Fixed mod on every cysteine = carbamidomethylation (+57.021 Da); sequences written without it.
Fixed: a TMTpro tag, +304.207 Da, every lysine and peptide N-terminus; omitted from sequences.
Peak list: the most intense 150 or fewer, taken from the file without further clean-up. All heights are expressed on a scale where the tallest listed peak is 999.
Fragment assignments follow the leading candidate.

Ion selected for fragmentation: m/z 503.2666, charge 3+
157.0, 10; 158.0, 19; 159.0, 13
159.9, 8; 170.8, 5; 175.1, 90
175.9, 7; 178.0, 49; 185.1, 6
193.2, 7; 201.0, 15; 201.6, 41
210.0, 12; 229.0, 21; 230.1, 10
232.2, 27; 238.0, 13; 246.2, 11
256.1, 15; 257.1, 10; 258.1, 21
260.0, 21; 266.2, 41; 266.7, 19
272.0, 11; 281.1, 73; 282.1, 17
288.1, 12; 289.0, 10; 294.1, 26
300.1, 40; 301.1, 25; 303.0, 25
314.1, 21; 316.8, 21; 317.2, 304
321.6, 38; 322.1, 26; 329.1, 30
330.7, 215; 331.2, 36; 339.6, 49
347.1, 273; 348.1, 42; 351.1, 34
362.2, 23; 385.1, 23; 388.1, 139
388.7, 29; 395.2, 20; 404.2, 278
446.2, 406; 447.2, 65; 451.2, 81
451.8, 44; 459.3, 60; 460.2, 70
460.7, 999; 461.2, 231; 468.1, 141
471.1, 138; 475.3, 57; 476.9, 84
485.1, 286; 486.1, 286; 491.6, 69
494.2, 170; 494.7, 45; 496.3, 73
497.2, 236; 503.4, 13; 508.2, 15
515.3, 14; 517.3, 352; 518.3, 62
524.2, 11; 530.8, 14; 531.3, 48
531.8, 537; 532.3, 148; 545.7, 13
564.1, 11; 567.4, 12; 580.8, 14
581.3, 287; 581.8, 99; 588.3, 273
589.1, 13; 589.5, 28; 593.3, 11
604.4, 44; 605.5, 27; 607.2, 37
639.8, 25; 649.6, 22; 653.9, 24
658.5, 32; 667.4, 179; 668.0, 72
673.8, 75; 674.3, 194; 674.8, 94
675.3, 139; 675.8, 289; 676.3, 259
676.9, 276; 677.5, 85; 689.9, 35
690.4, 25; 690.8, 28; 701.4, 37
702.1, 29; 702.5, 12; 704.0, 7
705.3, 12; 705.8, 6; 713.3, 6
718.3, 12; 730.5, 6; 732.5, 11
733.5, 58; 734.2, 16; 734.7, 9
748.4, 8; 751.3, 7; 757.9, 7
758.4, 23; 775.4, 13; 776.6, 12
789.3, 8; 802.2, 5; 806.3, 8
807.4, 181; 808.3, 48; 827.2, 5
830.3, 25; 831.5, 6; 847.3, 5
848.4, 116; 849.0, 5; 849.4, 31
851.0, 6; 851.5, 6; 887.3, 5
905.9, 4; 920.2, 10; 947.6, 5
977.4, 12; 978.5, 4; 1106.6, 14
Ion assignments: y1 = 175.1 | y4²⁺ = 266.2 | y5²⁺ = 330.7 | y2 = 331.2 | y6²⁺ = 388.1 | parent-H2O³⁺ = 497.2 | y4 = 531.3 | b2 = 604.4 | b8²⁺ = 667.4 | b3 = 733.5 | b4 = 848.4
Putative peptide: LWEDEEARR
Confidence: 90%
Lower-ranked matches: none
Elemental formula: C59[13C]7H103N17[15N]2O21
Theoretical neutral mass: 1506.7751 Da
Error: +1.9 ppm
Explained intensity: 11%
Cleavages seen: 6 of 8
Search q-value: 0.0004
Protein match: Acyltransferase (KY5_1945c, A0A291Q649)
Organism: Streptomyces formicae

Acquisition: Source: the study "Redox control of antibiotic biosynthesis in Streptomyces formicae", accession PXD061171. The sample material stems from Streptomyces formicae. The sample: material: whole-cell biomass; medium: SFM agar; time: 5 days growth. The enzyme used for digestion was trypsin. Spectra were acquired by CID fragmentation; the instrument was Orbitrap Eclipse. MS2 resolution: low (0.5 m/z tolerance).